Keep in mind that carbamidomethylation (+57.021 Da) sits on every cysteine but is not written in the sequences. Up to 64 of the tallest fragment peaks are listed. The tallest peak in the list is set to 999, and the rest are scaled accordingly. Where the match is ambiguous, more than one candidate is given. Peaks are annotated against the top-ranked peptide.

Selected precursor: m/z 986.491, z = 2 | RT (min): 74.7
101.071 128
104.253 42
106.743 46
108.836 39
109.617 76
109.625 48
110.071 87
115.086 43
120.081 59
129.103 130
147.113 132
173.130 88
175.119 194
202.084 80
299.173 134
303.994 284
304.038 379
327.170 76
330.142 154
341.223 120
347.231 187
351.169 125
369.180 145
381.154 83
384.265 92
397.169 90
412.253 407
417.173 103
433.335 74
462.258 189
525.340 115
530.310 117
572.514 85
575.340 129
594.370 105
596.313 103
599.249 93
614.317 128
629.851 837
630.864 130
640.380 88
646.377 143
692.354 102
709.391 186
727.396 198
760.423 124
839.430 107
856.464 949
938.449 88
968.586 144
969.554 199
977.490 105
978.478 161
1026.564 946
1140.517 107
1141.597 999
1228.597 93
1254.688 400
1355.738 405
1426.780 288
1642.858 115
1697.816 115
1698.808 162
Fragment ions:
* 175.119 = y1 +R
* 530.310 = y4 +NLQ
* 856.464 = y7 +PTQ
* 969.554 = y8 +L
* 1026.564 = y9 +G
* 1141.597 = y10 +N(+0.98)
* 1254.688 = y11 +L
* 1355.738 = y12 +T
* 1426.780 = y13 +A
* 1642.858 = y15 +SE
* 202.084 = b2 +NS
* 330.142 = b3 +Q
* 417.173 = b4 +S
* 839.430 = y7-NH3
* 599.249 = b6-H2O
* 977.490 = parent-H2O++
* 327.170 = internal-PTQ
* 101.071 = immonium Q
Putative IDs:
#1 NSQSEATLN(+0.98)GLPTQNLQR | 0.99
Mods: deamidation on N9 | Molecular formula: C80H134N26O32 | Calculated mass: 1970.9657 Da | From protein: Uncharacterized protein (HCBAA847_1925, A0AAI8MP10) | Residues: 5-22 | Protein's organism: Helicobacter cinaedi | Neutral mass: 1970.967 Da | Residues whose order the peaks leave open: N1-S2, P12-Q14, N15-Q17

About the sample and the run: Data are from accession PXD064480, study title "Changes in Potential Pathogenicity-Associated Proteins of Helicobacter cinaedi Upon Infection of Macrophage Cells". The biological material was derived from Helicobacter cinaedi CCUG 18818 = ATCC BAA-847. The sample: strain: ATCC BAA-847. The digest was prepared with trypsin. Source instrument: Q Exactive HF.